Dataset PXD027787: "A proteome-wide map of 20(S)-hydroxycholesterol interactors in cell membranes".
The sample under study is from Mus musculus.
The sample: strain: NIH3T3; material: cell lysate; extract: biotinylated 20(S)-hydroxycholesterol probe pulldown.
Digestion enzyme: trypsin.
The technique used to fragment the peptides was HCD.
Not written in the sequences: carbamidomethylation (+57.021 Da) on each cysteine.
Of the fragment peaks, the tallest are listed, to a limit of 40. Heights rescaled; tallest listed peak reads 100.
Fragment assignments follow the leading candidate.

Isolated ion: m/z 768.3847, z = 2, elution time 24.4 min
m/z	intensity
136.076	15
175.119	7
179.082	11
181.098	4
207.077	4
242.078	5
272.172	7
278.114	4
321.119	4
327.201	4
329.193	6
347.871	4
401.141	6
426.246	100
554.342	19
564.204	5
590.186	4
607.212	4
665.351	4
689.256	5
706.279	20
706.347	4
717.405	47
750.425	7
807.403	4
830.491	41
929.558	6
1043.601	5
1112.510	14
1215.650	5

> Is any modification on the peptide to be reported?
Yes, the peptide carries carbamylation on the N-terminus.

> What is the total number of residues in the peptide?
13 amino acid residues.

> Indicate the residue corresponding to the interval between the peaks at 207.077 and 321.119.
The gap is 114.042, which matches asparagine (N), residue mass 114.043.

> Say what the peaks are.
175.12 [y1 +R], 329.19 [y3 +PG], 426.25 [y4 +P], 554.34 [y5 +K], 717.41 [y6 +Y], 830.49 [y7 +I], 929.56 [y8 +V], 1043.60 [y9 +N], 1215.65 [y11 +GD], 665.35 [y12++ +N], 207.08 [b1 +(carb)-Y], 321.12 [b2 +N], 607.21 [b5 +GDN], 706.28 [b6 +V], 590.19 [b5-NH3], 689.26 [b6-NH3], 179.08 [a1], 327.20 [int NVI], 401.14 [int NGDN], 136.08 [immonium Y]

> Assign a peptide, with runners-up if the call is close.
(carb)-YNGDNVIYKPPGR (probable)